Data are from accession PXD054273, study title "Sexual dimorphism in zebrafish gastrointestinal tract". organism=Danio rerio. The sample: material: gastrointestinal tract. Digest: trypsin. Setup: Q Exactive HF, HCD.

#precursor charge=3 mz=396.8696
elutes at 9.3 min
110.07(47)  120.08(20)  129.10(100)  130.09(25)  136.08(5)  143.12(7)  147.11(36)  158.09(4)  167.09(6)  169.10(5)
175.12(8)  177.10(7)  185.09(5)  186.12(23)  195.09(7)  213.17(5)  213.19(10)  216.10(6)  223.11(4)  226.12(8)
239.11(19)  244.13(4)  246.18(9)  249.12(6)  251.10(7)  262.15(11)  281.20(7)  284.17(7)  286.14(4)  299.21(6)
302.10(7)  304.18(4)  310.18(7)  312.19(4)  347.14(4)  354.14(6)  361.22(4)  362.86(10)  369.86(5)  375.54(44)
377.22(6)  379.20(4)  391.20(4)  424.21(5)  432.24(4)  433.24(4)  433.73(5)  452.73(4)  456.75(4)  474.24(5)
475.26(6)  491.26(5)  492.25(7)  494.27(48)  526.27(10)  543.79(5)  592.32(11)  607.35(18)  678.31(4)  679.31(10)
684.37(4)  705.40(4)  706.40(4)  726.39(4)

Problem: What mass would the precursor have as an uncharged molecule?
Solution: Taking the proton mass 1.00728 off the m/z and then multiplying by 3 gives 1187.587 Da.

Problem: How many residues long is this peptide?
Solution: 9 amino acid residues.

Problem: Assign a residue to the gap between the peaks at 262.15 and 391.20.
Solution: The gap amounts to 129.05; the matching residue is glutamate (E) at residue mass 129.04.

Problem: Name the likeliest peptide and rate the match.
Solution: {"HFRPLM(ox)ESR": 0.98}

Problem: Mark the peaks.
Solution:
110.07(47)[imm(H)]  120.08(20)[imm(F)]  129.10(100)[none]  130.09(25)[none]  136.08(5)[none]  143.12(7)[none]  147.11(36)[none]  158.09(4)[y1-NH3]  167.09(6)[none]  169.10(5)[none]
175.12(8)[y1]  177.10(7)[none]  185.09(5)[none]  186.12(23)[none]  195.09(7)[none]  213.17(5)[none]  213.19(10)[none]  216.10(6)[none]  223.11(4)[none]  226.12(8)[none]
239.11(19)[none]  244.13(4)[none]  246.18(9)[none]  249.12(6)[none]  251.10(7)[none]  262.15(11)[y2]  281.20(7)[none]  284.17(7)[none]  286.14(4)[none]  299.21(6)[none]
302.10(7)[none]  304.18(4)[none]  310.18(7)[none]  312.19(4)[none]  347.14(4)[none]  354.14(6)[none]  361.22(4)[none]  362.86(10)[none]  369.86(5)[none]  375.54(44)[precursor-CH4SO+++]
377.22(6)[none]  379.20(4)[none]  391.20(4)[y3]  424.21(5)[b3-NH3]  432.24(4)[none]  433.24(4)[none]  433.73(5)[none]  452.73(4)[y7++]  456.75(4)[none]  474.24(5)[none]
475.26(6)[none]  491.26(5)[none]  492.25(7)[none]  494.27(48)[none]  526.27(10)[y8++]  543.79(5)[none]  592.32(11)[none]  607.35(18)[none]  678.31(4)[none]  679.31(10)[none]
684.37(4)[y6-CH4SO]  705.40(4)[none]  706.40(4)[none]  726.39(4)[none]

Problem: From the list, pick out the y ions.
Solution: y1, y2, y3, y7 and y8.

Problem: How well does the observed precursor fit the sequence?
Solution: Error 0.0 ppm vs. calculated m/z 396.8696.

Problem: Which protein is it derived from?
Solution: NADH dehydrogenase [ubiquinone] flavoprotein 1, mitochondrial (ndufv1, Q6AZA2), residues 472 to 480.